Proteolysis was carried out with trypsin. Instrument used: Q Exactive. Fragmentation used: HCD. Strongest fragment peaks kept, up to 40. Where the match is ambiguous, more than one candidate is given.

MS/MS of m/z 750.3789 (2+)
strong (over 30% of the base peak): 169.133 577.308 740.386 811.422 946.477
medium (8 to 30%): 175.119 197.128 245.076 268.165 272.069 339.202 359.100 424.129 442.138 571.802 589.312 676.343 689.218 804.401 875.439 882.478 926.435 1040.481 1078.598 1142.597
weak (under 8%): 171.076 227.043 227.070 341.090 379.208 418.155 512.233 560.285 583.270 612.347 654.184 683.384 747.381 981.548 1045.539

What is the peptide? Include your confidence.
1. EDIPVAAGASGPLM[+15.9949]R (confidence 99%)

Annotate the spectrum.
175.119: y1 | 589.312: y5 | 676.343: y6 | 747.381: y7 | 804.401: y8 | 875.439: y9 | 946.477: y10 | 1045.539: y11 | 1142.597: y12 | 571.802: y12(2+) | 245.076: b2 | 612.347: y6-CH4SO | 683.384: y7-CH4SO | 882.478: y10-CH4SO | 981.548: y11-CH4SO | 1078.598: y12-CH4SO | 268.165: PVA internal | 339.202: PVAA internal

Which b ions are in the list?
b2.

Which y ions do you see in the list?
y1, y5, y6, y7, y8, y9, y10, y11 and y12.

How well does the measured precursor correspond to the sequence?
m/z calculated: 750.3798. Resulting error: -1.2 ppm.

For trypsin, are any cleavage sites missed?
None.